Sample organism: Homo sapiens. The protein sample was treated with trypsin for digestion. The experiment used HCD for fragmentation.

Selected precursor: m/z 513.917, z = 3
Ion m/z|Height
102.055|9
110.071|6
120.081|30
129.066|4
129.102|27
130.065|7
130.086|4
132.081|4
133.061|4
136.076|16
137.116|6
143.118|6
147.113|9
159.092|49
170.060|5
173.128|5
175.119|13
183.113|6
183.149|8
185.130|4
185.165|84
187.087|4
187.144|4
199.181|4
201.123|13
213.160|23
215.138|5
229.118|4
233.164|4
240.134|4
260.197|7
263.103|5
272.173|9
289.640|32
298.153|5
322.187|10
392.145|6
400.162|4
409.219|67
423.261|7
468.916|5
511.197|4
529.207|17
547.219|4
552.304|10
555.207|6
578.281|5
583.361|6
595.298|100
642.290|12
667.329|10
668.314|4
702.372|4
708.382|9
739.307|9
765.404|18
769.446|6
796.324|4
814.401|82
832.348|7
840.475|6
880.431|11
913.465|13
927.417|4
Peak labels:
102.06,a1
120.08,immonium F
159.09,immonium W
175.12,y1
201.12,internal LD-CO
229.12,internal LD
289.64,y4-NH3^2
298.15,y4^2
322.19,y2
400.16,b3-H2O
409.22,y3
529.21,b4-H2O
547.22,b4
595.30,y4
642.29,b5-H2O
708.38,y5
765.40,y6
832.35,b7
880.43,y7
927.42,b8-H2O
Candidate peptides:
#1 EC(+57.02)KELDGLWSFR (prob. 99%)
Modifications: carbamidomethylation on C2; Calculated mass: 1538.7188 Da; Matched intensity: 48%; Protein: Beta-glucuronidase (GUSB, P08236); Observed mass: 1538.729 Da; Residues the ladder does not order: E1-E4